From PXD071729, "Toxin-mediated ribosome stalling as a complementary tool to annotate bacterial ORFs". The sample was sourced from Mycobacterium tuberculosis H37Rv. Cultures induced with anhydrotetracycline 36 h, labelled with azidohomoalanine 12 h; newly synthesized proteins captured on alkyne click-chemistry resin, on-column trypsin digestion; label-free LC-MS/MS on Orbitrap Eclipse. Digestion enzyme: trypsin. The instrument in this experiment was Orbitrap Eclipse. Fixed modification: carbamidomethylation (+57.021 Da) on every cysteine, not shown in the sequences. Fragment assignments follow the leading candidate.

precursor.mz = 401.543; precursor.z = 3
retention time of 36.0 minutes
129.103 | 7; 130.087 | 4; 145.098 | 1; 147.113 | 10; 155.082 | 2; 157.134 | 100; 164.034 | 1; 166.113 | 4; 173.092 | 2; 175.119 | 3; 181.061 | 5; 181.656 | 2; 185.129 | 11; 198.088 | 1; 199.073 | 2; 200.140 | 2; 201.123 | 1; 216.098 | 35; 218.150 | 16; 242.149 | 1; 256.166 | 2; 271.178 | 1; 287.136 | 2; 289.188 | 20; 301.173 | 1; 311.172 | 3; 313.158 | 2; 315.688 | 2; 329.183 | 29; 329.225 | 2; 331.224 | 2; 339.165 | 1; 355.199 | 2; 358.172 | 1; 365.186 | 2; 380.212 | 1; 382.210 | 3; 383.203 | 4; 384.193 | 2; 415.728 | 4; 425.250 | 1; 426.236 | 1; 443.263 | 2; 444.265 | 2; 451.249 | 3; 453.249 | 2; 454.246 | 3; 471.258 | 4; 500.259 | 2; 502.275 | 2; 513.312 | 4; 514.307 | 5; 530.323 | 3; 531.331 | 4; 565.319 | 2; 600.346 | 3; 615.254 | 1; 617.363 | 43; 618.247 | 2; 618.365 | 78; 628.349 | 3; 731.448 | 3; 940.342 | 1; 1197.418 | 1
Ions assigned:
- y2++, 166.113
- a2, 173.092
- y1, 175.119
- y5++, 315.688
- y2, 331.224
- y6++, 380.212
- y7++, 415.728
- y8++, 451.249
- y4-NH3, 500.259
Likeliest peptide: EATAAELADRR
Estimated confidence: highly likely, 90%
Calculated mass: 1201.6051 Da; Intensity explained: 5%; Taxon: Mycobacterium tuberculosis; Neutral mass: 1201.607 Da